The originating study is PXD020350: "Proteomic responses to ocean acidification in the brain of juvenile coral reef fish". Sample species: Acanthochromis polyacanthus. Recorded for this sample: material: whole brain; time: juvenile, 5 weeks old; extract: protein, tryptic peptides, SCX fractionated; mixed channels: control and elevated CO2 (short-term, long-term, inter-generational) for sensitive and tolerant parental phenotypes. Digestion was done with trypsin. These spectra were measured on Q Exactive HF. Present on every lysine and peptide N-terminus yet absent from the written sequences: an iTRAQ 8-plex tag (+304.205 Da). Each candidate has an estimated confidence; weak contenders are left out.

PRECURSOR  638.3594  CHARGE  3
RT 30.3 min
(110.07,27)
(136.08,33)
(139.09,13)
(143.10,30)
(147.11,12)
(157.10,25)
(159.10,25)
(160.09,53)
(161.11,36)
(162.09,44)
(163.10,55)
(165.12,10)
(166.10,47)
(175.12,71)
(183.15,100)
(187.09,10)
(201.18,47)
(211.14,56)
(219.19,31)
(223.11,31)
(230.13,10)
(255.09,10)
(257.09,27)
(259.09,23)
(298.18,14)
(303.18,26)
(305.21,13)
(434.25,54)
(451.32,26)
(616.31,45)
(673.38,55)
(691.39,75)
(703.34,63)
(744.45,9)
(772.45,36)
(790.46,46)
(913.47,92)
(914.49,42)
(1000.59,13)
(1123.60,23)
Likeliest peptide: ELGSVPLPLSPSEQR
Confidence in the match: very high, 99%
Competing matches: none found
Chemical formula: C77[13C]7H141N22[15N]O27
Bonds covered: 8 of 14
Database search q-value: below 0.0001
Annotation: internal PL-CO (183.15); y(8) (913.47); b(4) (691.39); y(1) (175.12); y(6) (703.34); internal PL (211.14); b(4)-H2O (673.38); b(1) (434.25); b(5) (790.46); y(5) (616.31); b(5)-H2O (772.45); y(2) (303.18); y(10) (1123.60); internal PLS (298.18); intact tag (305.21); b(7) (1000.59)